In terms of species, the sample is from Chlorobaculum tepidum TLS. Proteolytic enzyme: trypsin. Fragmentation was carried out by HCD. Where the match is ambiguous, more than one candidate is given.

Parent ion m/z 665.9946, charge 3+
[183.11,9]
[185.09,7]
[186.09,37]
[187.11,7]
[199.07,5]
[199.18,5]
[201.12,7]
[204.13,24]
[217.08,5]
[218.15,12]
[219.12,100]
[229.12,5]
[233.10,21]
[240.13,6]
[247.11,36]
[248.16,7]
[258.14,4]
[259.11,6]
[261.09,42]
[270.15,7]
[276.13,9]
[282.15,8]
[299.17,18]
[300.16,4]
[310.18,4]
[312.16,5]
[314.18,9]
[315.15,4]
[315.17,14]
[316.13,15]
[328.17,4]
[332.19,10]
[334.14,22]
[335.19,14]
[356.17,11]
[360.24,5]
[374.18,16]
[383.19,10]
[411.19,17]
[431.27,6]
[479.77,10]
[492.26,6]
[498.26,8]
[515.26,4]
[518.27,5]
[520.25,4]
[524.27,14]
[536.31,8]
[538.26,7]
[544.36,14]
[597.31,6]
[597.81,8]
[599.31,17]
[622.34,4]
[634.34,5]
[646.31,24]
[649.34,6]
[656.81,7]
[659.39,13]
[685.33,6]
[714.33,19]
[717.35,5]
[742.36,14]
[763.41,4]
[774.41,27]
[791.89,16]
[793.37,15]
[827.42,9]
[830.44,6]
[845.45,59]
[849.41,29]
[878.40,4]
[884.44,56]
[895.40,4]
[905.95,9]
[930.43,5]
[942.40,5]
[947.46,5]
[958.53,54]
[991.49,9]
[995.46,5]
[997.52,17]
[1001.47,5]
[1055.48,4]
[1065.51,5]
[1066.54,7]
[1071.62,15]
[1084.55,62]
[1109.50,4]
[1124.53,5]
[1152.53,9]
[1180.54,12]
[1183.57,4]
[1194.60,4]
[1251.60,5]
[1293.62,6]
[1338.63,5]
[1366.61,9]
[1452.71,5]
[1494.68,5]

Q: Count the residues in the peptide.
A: It has 18 residues.

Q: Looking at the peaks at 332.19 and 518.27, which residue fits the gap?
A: Gap 186.08: tryptophan (W), residue mass 186.08.

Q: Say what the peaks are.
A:
186.09 → b2+
187.11 → y2-NH3+
204.13 → y2+
282.15 → b3-NH3+
299.17 → b3+
314.18 → y3-H2O+
315.17 → y3-NH3+
332.19 → y3+
518.27 → y4+
742.36 → y13++
791.89 → y14++
849.41 → y15++
905.95 → y16++
1293.62 → b12+

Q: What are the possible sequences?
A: NAIDVGSRPYGYNAWQGK
Match probability: 0.99